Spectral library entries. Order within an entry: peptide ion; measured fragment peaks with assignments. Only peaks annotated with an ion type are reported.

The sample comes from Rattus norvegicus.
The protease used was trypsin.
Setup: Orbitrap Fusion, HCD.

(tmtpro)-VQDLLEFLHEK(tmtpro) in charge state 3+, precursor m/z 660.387
120.081	43	immonium F
223.155	4	internal-LH-28
239.114	5	internal-HE-28
243.134	12	internal-LE
244.093	6	internal-QD
249.098	4	internal-HE-18
251.150	11	internal-LH
267.109	14	internal-HE
305.214	18	intact tag
357.177	5	internal-QDL
359.214	58	y3^2
376.288	9	a1
390.203	2	internal-LEF
398.218	3	internal-FLH
404.283	37	b1
415.756	5	y4^2
451.320	62	y1
489.290	3	y5^2
527.261	3	internal-EFLH
532.341	11	b2
553.811	3	y6^2
562.352	13	y2-18
580.362	81	y2
647.368	100	b3
717.421	63	y3
732.455	5	a4
760.452	77	b4
830.505	12	y4
873.536	31	b5
974.583	4	a6
977.573	7	y5
1002.578	51	b6
1106.618	5	y6
1121.653	5	a7
1149.646	18	b7
1262.731	7	b8
Certainty: 0.99

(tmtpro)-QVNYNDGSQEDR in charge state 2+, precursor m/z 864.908
136.076	3	immonium Y
158.092	6	y1-17
175.119	49	y1
258.108	2	internal-QE
273.119	6	y2-17
290.146	14	y2
305.214	10	intact tag
402.161	4	y3-17
405.278	11	a1
419.188	3	y3
433.273	36	b1
504.346	6	a2
530.221	2	y4-17
532.341	12	b2
547.246	2	y4
634.277	3	y5
646.384	15	b3
673.289	3	y6-18
674.274	4	y6-17
691.300	100	y6
781.453	4	a4
789.300	3	y7-17
806.327	6	y7
809.448	4	b4
855.903	3	parent-18^2
856.396	8	parent-17^2
903.341	4	y8-17
920.369	4	y8
923.490	4	b5
1021.490	3	b6-17
1038.516	9	b6
1083.433	4	y9
1180.451	5	y10-17
1197.475	8	y10
1296.543	12	y11
Certainty: 0.99

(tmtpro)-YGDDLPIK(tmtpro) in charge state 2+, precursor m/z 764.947
136.076	6	immonium Y
305.214	46	intact tag
440.283	12	a1
451.320	100	y1
468.278	22	b1
525.299	6	b2
564.404	9	y2
640.326	19	b3
661.456	80	y3
755.352	79	b4
774.540	21	y4
840.441	7	a5
868.436	39	b5
889.568	7	y5
965.488	6	b6
1078.572	7	b7
Certainty: 0.99